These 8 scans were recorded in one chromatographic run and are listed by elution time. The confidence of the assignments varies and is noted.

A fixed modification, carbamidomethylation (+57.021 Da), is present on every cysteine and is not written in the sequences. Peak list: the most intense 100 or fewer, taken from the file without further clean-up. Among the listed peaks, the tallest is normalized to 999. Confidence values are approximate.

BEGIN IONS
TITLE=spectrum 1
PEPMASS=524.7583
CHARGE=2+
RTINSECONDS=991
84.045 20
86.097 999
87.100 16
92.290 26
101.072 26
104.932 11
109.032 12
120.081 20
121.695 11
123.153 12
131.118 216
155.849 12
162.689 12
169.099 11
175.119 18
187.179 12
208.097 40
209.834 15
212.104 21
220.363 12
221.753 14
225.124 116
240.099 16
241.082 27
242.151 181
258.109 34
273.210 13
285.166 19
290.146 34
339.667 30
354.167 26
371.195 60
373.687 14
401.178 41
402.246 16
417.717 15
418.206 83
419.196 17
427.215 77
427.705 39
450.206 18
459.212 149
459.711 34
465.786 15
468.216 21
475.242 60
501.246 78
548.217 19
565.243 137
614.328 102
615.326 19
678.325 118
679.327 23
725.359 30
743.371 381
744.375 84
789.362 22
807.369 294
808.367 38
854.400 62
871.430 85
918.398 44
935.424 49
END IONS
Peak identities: immonium E-H2O 84.045; immonium L/I 86.097; immonium L/I iso1 87.100; immonium Q 101.072; b2-NH3 225.124; int(QE-H2O) 240.099; b2 242.151; int(QE) 258.109; int(QR) 285.166; y2 290.146; y5^2 339.667; b3-NH3 354.167; b3 371.195; y3-NH3 401.178; y3 418.206; y7-H2O^2 459.212; y7-H2O^2 iso1 459.711; y7^2 468.216; y4-CH4SO 501.246; y4-NH3 548.217; y4 565.243; y5-CH4SO 614.328; y5-CH4SO iso1 615.326; y5 678.325; y5 iso1 679.327; y6-CH4SO 743.371; y6-CH4SO iso1 744.375; y6-H2O 789.362; y6 807.369; y6 iso1 808.367; y7-CH4SO 871.430; y7-NH3 918.398; y7 935.424
Candidate peptides:
* IQEIM(+15.99)QRD (confidence 0.99)

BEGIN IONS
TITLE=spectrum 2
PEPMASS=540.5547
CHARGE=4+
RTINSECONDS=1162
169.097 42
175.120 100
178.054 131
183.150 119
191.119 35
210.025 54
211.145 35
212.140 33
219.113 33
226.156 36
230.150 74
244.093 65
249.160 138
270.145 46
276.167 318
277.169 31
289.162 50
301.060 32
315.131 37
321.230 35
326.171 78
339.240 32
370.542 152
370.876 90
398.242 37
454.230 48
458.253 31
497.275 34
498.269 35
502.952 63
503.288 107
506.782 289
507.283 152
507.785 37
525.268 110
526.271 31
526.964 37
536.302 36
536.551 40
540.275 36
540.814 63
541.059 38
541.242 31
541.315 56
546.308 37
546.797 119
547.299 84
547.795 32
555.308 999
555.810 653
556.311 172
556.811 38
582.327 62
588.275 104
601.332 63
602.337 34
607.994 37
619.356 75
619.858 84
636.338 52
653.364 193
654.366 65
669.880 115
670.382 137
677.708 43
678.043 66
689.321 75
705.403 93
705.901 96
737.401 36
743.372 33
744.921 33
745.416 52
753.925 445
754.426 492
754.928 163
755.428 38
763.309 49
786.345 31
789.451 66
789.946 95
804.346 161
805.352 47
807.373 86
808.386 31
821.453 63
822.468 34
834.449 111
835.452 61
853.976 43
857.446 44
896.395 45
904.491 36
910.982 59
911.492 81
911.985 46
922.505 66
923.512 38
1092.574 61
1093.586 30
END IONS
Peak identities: int(AP) 169.097; y1 175.120; int(PI-CO) 183.150; int(PI) 211.145; int(TK-H2O) 212.140; b2 226.156; int(TK) 230.150; int(DQ) 244.093; int(PAT) 270.145; y2 276.167; y2 iso1 277.169; int(DQA) 315.131; b3-H2O 321.230; int(PID) 326.171; b3 339.240; y10^3 370.542; y10^3 iso1 370.876; int(PATK) 398.242; int(PIDQ) 454.230; y8^2 458.253; y9-NH3^2 498.269; y14^3 502.952; y14^3 iso1 503.288; y9^2 506.782; y9^2 iso1 507.283; y9^2 iso2 507.785; int(PIDQA) 525.268; int(PIDQA) iso1 526.271; parent-NH3^4 536.302; parent-NH3^4 iso1 536.551; y10-H2O^2 546.308; y10-NH3^2 546.797; y10-NH3^2 iso1 547.299; y10-NH3^2 iso2 547.795; y10^2 555.308; y10^2 iso1 555.810; y10^2 iso2 556.311; y10^2 iso3 556.811; b5 582.327; y5 601.332; y5 iso1 602.337; y11^2 619.356; y11^2 iso1 619.858; b6-NH3 636.338; b6 653.364; b6 iso1 654.366; y12^2 669.880; y12^2 iso1 670.382; y19^3 677.708; y19^3 iso1 678.043; y13^2 705.403; y13^2 iso1 705.901; y14-H2O^2 744.921; y14-NH3^2 745.416; y14^2 753.925; y14^2 iso1 754.426; y14^2 iso2 754.928; y14^2 iso3 755.428; y15^2 789.451; y15^2 iso1 789.946; b8 821.453; b9-H2O 904.491; y17^2 910.982; b9 922.505; b9 iso1 923.512; y10-NH3 1092.574; y10-NH3 iso1 1093.586
Candidate peptides:
* KPIDQAPATKPPSARPVETR (confidence 0.99)

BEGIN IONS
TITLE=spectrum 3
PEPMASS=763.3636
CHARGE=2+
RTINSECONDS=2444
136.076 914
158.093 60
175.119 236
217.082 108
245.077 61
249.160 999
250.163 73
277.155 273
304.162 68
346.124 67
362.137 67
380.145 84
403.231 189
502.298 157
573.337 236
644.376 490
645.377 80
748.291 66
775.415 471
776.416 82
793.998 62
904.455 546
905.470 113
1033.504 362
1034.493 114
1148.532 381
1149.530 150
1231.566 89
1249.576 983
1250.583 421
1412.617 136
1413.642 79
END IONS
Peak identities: immonium Y 136.076; y1-NH3 158.093; y1 175.119; int(TD) 217.082; int(DE) 245.077; a2 249.160; a2 iso1 250.163; b2 277.155; y2 304.162; int(TDE) 346.124; int(YTD-H2O) 362.137; int(YTD) 380.145; y3 403.231; y4 502.298; y5 573.337; y6 644.376; y6 iso1 645.377; y7 775.415; y7 iso1 776.416; y8 904.455; y9 1033.504; y10 1148.532; y10 iso1 1149.530; y11-H2O 1231.566; y11 1249.576; y11 iso1 1250.583
Candidate peptides:
* IYTDEEMAAVVER (confidence 0.99)

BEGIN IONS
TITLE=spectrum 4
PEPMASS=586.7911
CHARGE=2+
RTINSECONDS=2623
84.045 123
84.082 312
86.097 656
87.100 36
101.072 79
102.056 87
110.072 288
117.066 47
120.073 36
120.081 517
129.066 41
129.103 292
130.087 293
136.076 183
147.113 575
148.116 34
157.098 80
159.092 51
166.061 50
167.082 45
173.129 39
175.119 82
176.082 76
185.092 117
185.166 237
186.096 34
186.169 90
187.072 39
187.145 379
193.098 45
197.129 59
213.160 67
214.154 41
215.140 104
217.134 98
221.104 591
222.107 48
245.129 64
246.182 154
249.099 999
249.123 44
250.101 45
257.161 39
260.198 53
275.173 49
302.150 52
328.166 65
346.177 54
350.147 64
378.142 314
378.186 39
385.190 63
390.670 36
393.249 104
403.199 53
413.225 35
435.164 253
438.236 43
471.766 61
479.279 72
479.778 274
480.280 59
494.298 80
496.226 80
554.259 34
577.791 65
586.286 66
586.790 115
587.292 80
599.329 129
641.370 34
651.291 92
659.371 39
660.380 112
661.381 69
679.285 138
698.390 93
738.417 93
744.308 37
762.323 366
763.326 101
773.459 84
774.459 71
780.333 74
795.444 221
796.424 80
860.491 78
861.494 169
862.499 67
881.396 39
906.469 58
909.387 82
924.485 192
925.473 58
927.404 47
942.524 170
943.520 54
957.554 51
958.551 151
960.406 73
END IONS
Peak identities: a1 84.045; immonium K-NH3 84.082; immonium Q 101.072; immonium E 102.056; immonium H 110.072; immonium F 120.081; y1-H2O 129.103; y1-NH3 130.087; y1 147.113; y1 iso1 148.116; int(EG) 187.072; int(PF-CO) 217.134; a2 221.104; a2 iso1 222.107; int(PF) 245.129; y2 246.182; b2 249.099; int(FT) 249.123; b2 iso1 250.101; int(GPF) 302.150; int(PFT-H2O) 328.166; int(PFT) 346.177; a3 350.147; b3 378.142; b7^2 390.670; y3 393.249; int(GPFT) 403.199; b4 435.164; y4 494.298; parent-H2O^2 577.791; parent^2 586.790; parent^2 iso1 587.292; y5 641.370; a6 651.291; b6 679.285; y6 738.417; b7-H2O 762.323; b7-H2O iso1 763.326; b7 780.333; y7 795.444; y8-H2O 906.469; b8-H2O 909.387; y8 924.485; b8 927.404
Candidate peptides:
* (-17.03)-QHEGPFTFVK (confidence 0.99)

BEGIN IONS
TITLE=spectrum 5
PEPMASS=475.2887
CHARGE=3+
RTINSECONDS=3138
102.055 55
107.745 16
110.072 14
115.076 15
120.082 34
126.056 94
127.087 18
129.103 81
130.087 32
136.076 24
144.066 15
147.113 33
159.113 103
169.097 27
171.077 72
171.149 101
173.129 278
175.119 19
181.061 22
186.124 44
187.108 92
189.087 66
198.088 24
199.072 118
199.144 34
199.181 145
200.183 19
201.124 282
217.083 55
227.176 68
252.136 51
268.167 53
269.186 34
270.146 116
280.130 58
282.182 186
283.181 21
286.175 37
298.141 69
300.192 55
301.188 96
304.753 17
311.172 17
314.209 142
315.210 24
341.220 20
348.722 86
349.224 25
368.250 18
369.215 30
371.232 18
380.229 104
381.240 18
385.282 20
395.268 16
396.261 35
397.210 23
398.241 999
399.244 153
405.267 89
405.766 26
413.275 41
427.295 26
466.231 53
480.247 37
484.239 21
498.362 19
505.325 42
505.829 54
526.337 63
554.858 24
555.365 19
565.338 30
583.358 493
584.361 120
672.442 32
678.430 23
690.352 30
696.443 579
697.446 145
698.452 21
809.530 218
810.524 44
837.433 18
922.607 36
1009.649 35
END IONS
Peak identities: a1 102.055; y1-H2O 129.103; y1-NH3 130.087; y1 147.113; int(VV-CO) 171.149; int(SL-CO) 173.129; y2-H2O 186.124; y2-NH3 187.108; a2 189.087; b2-H2O 199.072; int(VV) 199.144; int(LI-CO) 199.181; int(LI-CO) iso1 200.183; int(SL) 201.124; b2 217.083; int(LI) 227.176; int(PPG) 252.136; int(SVV-H2O) 268.167; int(VSL-H2O) 282.182; int(SVV) 286.175; b3-H2O 298.141; int(VSL) 300.192; y3 301.188; int(SLI) 314.209; int(SLI) iso1 315.210; y7^2 348.722; y7^2 iso1 349.224; y4-H2O 380.229; int(LGKP) 396.261; b4-H2O 397.210; y4 398.241; y4 iso1 399.244; y8^2 405.267; y8^2 iso1 405.766; int(VSLI) 413.275; int(SLIL) 427.295; b5-H2O 484.239; y10^2 505.325; y5 526.337; y11^2 554.858; y11^2 iso1 555.365; y6 583.358; y6 iso1 584.361; y7 696.443; y7 iso1 697.446; y7 iso2 698.452; y8 809.530; y9 922.607; y10 1009.649
Candidate peptides:
* ESVVSLILGKPPGK (confidence 0.99)

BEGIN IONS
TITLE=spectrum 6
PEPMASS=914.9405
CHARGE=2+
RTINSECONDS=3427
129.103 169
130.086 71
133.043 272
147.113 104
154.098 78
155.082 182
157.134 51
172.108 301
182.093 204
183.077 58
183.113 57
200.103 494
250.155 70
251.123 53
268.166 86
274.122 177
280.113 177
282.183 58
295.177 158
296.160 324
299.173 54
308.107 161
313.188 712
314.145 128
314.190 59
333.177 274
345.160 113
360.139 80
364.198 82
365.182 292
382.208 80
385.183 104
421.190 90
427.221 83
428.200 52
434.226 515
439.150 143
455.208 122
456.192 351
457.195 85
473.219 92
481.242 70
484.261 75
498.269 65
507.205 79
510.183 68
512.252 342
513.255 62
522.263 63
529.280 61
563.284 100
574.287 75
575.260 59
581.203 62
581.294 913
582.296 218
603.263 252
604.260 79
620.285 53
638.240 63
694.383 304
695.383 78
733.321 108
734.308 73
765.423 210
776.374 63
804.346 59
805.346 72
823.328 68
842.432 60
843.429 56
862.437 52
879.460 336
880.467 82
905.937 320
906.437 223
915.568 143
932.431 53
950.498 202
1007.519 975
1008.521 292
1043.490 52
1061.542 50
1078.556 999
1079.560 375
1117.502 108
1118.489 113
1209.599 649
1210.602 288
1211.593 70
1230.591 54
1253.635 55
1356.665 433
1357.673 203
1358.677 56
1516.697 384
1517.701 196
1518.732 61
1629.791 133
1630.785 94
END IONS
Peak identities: y1-H2O 129.103; y1-NH3 130.086; immonium C(cam) 133.043; y1 147.113; a2 172.108; b2-H2O 182.093; b2-NH3 183.077; b2 200.103; int(LC) 274.122; int(CF-CO) 280.113; b3-H2O 295.177; b3-NH3 296.160; int(NAI) 299.173; int(CF) 308.107; b3 313.188; int(AGAN) 314.145; b3 iso1 314.190; y3 333.177; int(ALC) 345.160; int(LCF) 421.190; y4 434.226; int(CFM) 439.150; b4-H2O 455.208; b4-NH3 456.192; b4-NH3 iso1 457.195; b4 473.219; int(CFMA) 510.183; y5-H2O 563.284; y5 581.294; y5 iso1 582.296; b5-NH3 603.263; b5-NH3 iso1 604.260; b5 620.285; y6 694.383; y6 iso1 695.383; b6-H2O 733.321; b6-NH3 734.308; y7 765.423; b7-NH3 805.346; y8-NH3 862.437; y8 879.460; y8 iso1 880.467; parent-H2O^2 905.937; parent-H2O^2 iso1 906.437; y9 950.498; y10 1007.519; y10 iso1 1008.521; y11 1078.556; y11 iso1 1079.560; b11-H2O 1117.502; b11-NH3 1118.489; y12 1209.599; y12 iso1 1210.602; y13 1356.665; y13 iso1 1357.673; y13 iso2 1358.677; y14 1516.697; y14 iso1 1517.701; y15 1629.791; y15 iso1 1630.785
Candidate peptides:
* QALCFMAGANAIFTGEK (confidence 0.99)

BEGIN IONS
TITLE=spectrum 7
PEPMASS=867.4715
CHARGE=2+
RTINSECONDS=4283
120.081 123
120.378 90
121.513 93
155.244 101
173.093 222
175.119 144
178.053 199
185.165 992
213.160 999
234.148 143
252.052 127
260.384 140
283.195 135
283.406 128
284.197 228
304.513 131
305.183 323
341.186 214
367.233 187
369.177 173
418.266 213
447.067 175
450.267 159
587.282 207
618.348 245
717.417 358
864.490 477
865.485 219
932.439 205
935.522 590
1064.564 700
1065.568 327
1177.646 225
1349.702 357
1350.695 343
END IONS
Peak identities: immonium F 120.081; int(AT) 173.093; a2 185.165; b2 213.160; y2 234.148; b3 284.197; y3 305.183; b4-H2O 367.233; y4 418.266; y6 618.348; y7 717.417; y8 864.490; y9 935.522; y10 1064.564; y10 iso1 1065.568; y11 1177.646; y13 1349.702; y13 iso1 1350.695
Candidate peptides:
* IVATDGIEAFVEAIASK (confidence 0.99)

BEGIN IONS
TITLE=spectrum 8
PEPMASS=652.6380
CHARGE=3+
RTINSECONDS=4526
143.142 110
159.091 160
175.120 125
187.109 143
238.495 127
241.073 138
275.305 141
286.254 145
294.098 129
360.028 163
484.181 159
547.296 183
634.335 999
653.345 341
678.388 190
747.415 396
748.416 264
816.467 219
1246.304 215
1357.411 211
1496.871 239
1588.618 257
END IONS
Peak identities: immonium W 159.091; y1 175.120; int(SV) 187.109; y4 547.296; y5 634.335; y6 747.415; y6 iso1 748.416
Candidate peptides:
* AGMSPEGAVM(+15.99)DFLSVWSR (confidence 0.35)
* AGM(+15.99)SPEGAVMDFLSVWSR (confidence 0.20)
The peaks do not settle the modification site.

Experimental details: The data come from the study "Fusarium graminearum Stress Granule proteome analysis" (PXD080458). Sample species: Fusarium graminearum. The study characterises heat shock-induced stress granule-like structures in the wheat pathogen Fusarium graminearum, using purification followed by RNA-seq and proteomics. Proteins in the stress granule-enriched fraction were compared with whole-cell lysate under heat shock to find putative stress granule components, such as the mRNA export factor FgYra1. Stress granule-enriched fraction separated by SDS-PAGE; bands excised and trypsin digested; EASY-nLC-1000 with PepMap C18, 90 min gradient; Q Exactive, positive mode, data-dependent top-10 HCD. Sample conditions: extract: stress granule-enriched fraction. The sample was digested using trypsin. Source instrument: Q Exactive.